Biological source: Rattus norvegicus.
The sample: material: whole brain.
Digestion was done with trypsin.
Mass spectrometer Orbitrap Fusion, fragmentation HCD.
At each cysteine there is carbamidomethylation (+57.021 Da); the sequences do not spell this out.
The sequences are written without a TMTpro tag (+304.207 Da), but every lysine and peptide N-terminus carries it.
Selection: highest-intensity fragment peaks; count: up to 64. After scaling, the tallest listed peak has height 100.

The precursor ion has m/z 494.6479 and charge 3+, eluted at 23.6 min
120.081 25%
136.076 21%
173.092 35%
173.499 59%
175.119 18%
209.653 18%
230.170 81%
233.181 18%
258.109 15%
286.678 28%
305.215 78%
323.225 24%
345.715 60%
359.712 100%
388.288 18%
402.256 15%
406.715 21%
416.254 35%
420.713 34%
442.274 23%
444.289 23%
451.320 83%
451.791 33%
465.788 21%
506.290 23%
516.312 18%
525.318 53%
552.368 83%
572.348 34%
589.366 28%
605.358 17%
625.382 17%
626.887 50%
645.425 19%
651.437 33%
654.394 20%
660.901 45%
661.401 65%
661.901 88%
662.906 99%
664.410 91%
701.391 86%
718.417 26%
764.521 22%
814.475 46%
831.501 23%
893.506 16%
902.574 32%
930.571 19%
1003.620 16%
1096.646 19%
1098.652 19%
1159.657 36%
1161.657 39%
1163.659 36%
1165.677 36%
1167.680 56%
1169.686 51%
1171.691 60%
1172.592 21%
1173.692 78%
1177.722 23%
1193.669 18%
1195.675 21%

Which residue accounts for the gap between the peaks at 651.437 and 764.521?
The gap is 113.084, which matches leucine or isoleucine (L/I), residue mass 113.084.

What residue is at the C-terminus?
Lysine, written K.

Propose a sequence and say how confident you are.
RQELVTK, firm, 98%

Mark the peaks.
mz,ion
451.320,y1
552.368,y2
651.437,y3
764.521,y4
718.417,b3
359.712,b3++
831.501,b4
416.254,b4++
930.571,b5
465.788,b5++
516.312,b6++
1003.620,y6-H2O
572.348,b2-NH3
286.678,b2-NH3++
701.391,b3-NH3
814.475,b4-NH3
902.574,a5
305.215,tag ion

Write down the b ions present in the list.
b3, b4, b5 and b6.

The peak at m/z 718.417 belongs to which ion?
mz=718.417; ion=b3; description=the first 3 residues (RQE), charge 1+

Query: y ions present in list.
y1, y2, y3 and y4.

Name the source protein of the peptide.
Dolichyl-diphosphooligosaccharide--protein glycosyltransferase subunit 1 (Rpn1, P07153), residues 591 to 597; the same sequence is also encoded elsewhere (other genes: 1).